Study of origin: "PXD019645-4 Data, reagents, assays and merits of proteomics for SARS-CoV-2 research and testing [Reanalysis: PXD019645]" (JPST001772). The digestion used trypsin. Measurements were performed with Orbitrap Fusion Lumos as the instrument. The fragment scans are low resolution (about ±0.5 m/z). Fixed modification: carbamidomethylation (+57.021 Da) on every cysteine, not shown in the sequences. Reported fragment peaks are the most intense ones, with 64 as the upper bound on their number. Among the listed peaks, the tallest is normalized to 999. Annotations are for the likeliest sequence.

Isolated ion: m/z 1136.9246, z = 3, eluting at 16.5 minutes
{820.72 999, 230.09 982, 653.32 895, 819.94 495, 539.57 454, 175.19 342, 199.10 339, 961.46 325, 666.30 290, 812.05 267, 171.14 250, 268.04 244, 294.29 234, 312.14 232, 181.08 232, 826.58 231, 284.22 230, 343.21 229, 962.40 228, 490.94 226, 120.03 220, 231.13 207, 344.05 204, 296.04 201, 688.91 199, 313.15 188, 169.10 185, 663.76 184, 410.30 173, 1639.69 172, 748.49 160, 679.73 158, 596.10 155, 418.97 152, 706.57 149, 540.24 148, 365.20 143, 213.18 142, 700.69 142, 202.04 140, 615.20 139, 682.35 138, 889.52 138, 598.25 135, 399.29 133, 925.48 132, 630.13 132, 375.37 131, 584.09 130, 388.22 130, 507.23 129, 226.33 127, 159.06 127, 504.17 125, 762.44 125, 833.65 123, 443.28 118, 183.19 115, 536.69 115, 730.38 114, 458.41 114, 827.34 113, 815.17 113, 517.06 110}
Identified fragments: 175.19 = y(1) | 666.30 = y(6) | 961.46 = y(9) | 268.04 = b(2) | 365.20 = b(3) | 183.19 = b(3)++ | 615.20 = b(5) | 539.57 = b(9)++ | 596.10 = b(10)++ | 653.32 = b(11)++ | 688.91 = b(12)++ | 762.44 = b(13)++ | 819.94 = b(14)++ | 598.25 = b(5)-NH3 | 730.38 = y(15)++ or b(20)+++ | 120.03 = immonium F
Suggested sequence: (-17.03)-QRPIHLSFDIDAFDPTLAPATGTPVVGGLTYR
Conf.: confident
Formula: C156H238N40O46
Mass error: +0.2 ppm
Bond coverage: 12 of 31
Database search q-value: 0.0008
Measured neutral mass: 3407.752 Da
Stretches of unproven order: Q1-R2, I4-H5, L6-D9, P15-T23, P24-V26, G27-Y31